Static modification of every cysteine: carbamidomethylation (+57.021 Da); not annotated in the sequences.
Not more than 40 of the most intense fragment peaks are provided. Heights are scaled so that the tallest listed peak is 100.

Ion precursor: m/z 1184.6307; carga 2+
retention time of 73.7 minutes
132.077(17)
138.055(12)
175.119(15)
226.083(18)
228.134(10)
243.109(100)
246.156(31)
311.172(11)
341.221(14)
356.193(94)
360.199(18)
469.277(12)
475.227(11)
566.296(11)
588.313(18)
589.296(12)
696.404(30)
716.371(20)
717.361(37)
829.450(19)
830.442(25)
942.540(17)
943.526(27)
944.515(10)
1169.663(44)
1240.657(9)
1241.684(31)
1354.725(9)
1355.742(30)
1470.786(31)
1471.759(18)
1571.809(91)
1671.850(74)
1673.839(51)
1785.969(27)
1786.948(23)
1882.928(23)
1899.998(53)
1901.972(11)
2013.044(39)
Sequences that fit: {"NQILNLTTDN[+0.9840]ANILLQIDNAR": "35%", "NQILNLTTDNAN[+0.9840]ILLQIDNAR": "20%", "NQILNLTTDNANILLQ[+0.9840]IDNAR": "10%"}
Precursor neutral mass: 2367.247 Da
Peak labels (first sequence):
- y1, 175.12
- b2-NH3, 226.08
- int(LN), 228.13
- b2, 243.11
- y2, 246.16
- int(ILN), 341.22
- b3, 356.19
- y3, 360.20
- b4, 469.28
- y4, 475.23
- b5-NH3, 566.30
- y5, 588.31
- b6, 696.40
- y6, 716.37
- y7, 829.45
- y8, 942.54
- y10, 1169.66
- y12, 1355.74
- y14, 1571.81
- y17, 1900.00
- y18, 2013.04

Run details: The sample originates from Homo sapiens. The sample: material: laser-microdissected glomeruli (FFPE kidney biopsy). The digesting enzyme was trypsin.